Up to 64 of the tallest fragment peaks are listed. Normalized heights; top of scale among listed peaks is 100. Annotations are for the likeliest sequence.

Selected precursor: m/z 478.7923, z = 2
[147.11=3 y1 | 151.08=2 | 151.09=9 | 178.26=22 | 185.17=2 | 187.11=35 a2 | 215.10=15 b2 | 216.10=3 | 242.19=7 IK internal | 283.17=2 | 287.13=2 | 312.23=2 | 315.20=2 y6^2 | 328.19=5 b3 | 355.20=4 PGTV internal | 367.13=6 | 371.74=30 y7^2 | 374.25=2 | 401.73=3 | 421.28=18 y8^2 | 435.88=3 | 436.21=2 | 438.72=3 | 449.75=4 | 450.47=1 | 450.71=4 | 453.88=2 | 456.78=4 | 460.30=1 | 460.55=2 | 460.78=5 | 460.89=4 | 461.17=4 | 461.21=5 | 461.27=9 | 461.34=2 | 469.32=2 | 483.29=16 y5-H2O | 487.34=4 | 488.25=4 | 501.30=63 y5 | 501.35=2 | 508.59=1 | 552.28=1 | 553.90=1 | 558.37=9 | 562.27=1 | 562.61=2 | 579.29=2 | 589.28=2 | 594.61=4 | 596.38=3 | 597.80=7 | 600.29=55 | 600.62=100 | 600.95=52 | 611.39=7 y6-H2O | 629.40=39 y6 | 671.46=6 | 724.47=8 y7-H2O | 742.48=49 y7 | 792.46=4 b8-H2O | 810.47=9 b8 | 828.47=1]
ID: DVIKPGTVK (almost certain)
Chemical formula: C43H77N11O13
Calculated monoisotopic mass: 955.5702 Da
Share of listed intensity explained: 46%
Bond coverage: 5 of 8
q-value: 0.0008
Protein match: DnaJ homolog subfamily B member 5 (DNAJB5, O75953)
Residues: 294-302
Species: Homo sapiens

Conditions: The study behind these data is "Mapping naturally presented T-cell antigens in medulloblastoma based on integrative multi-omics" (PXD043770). Organism: Homo sapiens. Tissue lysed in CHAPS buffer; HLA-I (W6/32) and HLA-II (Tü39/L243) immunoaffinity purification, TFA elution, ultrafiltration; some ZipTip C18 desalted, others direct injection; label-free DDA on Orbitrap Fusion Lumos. The sample: material: brain tumor tissue; clinical group: medulloblastoma; extract: HLA class I immunoprecipitation (W6/32). Which protease was used? None; the peptides were measured undigested. Note that the data were acquired on Orbitrap Fusion Lumos with CID fragmentation.